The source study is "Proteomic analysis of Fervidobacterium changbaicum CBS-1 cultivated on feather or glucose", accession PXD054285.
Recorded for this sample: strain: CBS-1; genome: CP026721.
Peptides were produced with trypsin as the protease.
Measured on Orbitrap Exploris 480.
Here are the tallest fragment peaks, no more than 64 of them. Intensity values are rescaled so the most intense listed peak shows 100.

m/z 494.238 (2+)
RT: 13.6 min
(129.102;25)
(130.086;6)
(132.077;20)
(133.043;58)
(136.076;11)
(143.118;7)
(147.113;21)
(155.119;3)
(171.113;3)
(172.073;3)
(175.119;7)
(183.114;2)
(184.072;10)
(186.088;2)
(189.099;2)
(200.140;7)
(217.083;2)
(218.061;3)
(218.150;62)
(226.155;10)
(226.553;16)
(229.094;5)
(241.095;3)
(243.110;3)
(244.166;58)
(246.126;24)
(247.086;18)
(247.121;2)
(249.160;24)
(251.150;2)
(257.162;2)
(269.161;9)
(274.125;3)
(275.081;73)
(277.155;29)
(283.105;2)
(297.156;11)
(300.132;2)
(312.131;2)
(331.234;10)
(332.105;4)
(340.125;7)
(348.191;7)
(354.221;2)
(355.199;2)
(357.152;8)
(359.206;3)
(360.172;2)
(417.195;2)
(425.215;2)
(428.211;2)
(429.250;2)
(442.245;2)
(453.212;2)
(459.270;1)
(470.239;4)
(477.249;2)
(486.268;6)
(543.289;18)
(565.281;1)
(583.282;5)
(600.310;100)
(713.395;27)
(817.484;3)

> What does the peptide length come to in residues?
It contains 11 residues.

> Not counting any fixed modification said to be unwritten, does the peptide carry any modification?
Yes. Present: carbamidomethylation on C3.

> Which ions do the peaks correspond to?
y1-H2O: 129.10
y1-NH3: 130.09
Imm-C(cam): 133.04
internal IG-CO: 143.12
y1: 147.11
internal IG: 171.11
internal GGG: 172.07
internal GQ: 186.09
internal GC[+57.0215]: 218.06
y2-H2O: 226.16
internal GGGG: 229.09
internal GGQ: 243.11
y2: 244.17
a3: 247.09
b3: 275.08
internal GGGQ: 300.13
y3-NH3: 355.20
y4: 429.25
y5: 486.27
y6: 543.29
y7-NH3: 583.28
y7: 600.31
y8: 713.40

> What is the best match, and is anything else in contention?
  GGC[+57.0215]IGGGGQPK (confident, 99%)

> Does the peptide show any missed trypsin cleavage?
There are none.